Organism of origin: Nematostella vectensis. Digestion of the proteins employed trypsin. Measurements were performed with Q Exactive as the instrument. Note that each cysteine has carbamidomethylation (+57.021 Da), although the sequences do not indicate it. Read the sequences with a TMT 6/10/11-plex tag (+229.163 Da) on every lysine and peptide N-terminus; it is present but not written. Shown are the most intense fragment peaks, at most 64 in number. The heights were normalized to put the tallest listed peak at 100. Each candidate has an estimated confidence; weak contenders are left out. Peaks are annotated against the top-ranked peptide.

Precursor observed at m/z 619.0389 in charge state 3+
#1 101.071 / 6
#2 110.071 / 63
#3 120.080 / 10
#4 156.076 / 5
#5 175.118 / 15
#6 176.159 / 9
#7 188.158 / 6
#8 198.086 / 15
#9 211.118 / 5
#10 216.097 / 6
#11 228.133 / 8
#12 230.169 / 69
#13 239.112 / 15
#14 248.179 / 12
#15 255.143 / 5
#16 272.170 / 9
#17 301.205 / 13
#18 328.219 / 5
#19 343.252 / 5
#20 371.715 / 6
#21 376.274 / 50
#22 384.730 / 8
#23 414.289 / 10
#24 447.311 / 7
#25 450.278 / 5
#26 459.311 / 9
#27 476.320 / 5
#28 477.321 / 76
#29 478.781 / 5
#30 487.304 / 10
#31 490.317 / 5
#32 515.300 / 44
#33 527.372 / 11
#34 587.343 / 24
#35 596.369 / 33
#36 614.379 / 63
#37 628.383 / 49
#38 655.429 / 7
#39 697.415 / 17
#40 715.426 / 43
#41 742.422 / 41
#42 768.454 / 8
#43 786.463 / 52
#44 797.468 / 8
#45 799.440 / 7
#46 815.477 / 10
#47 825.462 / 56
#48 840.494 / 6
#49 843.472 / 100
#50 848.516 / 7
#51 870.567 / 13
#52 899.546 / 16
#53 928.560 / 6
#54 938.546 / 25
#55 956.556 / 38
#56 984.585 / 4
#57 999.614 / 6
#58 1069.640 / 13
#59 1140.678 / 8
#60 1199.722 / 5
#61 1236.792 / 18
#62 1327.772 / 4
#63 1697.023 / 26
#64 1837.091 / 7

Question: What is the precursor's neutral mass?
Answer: Take the m/z, subtract 1.00728, multiply what remains by 3, and you get 1854.095 Da.

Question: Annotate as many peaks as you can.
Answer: 376.27 [y1 +K] | 477.32 [y2 +T] | 614.38 [y3 +H] | 715.43 [y4 +T] | 786.46 [y5 +A] | 899.55 [y6 +I] | 450.28 [y6²⁺] | 515.30 [b3 +EGV] | 628.38 [b4 +I] | 742.42 [b5 +N] | 843.47 [b6 +T] | 956.56 [b7 +L] | 1069.64 [b8 +I] | 1140.68 [b9 +A] | 459.31 [y2-H2O] | 596.37 [y3-H2O] | 697.42 [y4-H2O] | 768.45 [y5-H2O] | 384.73 [y5-H2O²⁺] | 825.46 [b6-H2O] | 938.55 [b7-H2O] | 487.30 [a3] | 815.48 [a6] | 928.56 [a7] | 198.09 [internal NT-H2O] | 211.12 [internal TH-CO] | 216.10 [internal NT] | 228.13 [internal IN] | 239.11 [internal TH] | 328.22 [internal TLI] | 110.07 [H immonium] | 230.17 [tag ion]

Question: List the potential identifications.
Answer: {"EGVINTLIATHTK": 0.99}